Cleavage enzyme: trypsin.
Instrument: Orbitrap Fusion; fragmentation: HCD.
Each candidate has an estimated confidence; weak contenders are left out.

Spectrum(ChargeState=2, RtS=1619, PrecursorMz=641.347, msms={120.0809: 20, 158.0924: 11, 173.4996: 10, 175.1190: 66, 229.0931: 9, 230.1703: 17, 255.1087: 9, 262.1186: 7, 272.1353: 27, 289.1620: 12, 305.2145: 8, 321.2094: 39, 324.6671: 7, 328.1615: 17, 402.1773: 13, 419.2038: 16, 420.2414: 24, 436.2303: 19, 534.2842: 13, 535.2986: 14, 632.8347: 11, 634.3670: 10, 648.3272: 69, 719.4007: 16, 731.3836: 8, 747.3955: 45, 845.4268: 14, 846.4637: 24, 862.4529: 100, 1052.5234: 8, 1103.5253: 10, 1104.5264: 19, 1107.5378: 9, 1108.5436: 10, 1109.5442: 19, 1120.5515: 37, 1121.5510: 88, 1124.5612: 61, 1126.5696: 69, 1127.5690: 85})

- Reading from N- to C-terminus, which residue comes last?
  Arginine, R.

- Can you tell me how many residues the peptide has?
  Peptide length = 8 residues.

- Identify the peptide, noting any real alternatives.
  (+304.21)-DNNVVFNR
Match confidence: high, 99%

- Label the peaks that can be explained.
  862.4529,y7
648.3272,b3
175.1190,y1
747.3955,b4
272.1353,y2-17
420.2414,b1
846.4637,b5
120.0809,F immonium
436.2303,y3
328.1615,int NNV
419.2038,y3-17
719.4007,a4
845.4268,y7-17
535.2986,y4
534.2842,b2
289.1620,y2
632.8347,precursor-17^2+
158.0924,y1-17
634.3670,y5
229.0931,int NN
305.2145,tag ion
731.3836,y6-17
262.1186,int FN

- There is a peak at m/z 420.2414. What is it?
  Peak m/z 420.2414 -> b1: the first residue (D), charge 1+.

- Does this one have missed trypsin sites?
  None.

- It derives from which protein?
  Mitochondrial import inner membrane translocase subunit TIM44 (Timm44, O35094), residues 251 to 258.

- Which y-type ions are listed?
  y1, y2, y3, y4, y5 and y7.